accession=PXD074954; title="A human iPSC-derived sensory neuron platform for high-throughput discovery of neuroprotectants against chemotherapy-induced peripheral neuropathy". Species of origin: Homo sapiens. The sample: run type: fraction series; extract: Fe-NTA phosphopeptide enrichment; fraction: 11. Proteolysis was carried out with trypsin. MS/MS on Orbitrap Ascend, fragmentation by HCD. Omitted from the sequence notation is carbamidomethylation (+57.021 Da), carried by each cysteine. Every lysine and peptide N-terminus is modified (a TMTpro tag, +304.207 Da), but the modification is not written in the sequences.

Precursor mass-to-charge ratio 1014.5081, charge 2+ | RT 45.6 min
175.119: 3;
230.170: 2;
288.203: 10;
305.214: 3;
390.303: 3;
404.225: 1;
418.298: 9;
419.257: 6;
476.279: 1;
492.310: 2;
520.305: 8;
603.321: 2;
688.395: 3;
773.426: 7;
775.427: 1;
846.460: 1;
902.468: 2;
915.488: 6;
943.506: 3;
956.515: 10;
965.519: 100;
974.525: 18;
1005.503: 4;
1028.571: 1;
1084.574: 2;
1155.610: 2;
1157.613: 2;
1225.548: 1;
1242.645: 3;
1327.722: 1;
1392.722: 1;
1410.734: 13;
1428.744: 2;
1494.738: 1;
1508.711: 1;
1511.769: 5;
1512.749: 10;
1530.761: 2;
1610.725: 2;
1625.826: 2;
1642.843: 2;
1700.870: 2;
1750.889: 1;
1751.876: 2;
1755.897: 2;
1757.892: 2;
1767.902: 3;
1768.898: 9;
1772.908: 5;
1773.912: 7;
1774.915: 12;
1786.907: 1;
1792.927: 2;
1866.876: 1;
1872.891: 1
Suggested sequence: NTPASAS[Phospho]LEGLAQTAGR
Chance of being right: 99%
Molecular formula: C75[13C]7H140N23[15N]2O32P
Calculated monoisotopic mass: 2027.0009 Da
Precursor error: +0.3 ppm
Bond coverage: 10 of 16
Observed mass: 2027.002 Da
Residues whose order the peaks leave open: P3-A4, S7-L8, G10-L11, A12-Q13, T14-G16
Peak labels:
y1: 175.119
whole tag: 305.214
y4: 404.225
b1: 419.257
a2: 492.310
b2: 520.305
y6: 603.321
b4: 688.395
y8: 773.426
b5: 775.427
b6: 846.460
y9: 902.468
b7-H3PO4: 915.488
p-H3PO4++: 965.519
p-H2O++: 1005.503
b8-H3PO4: 1028.571
y11-H3PO4: 1084.574
y12-H3PO4: 1155.610
b9-H3PO4: 1157.613
y13-H3PO4: 1242.645
b11-H3PO4: 1327.722
y15-H3PO4: 1410.734
y15: 1508.711
y16-H3PO4: 1511.769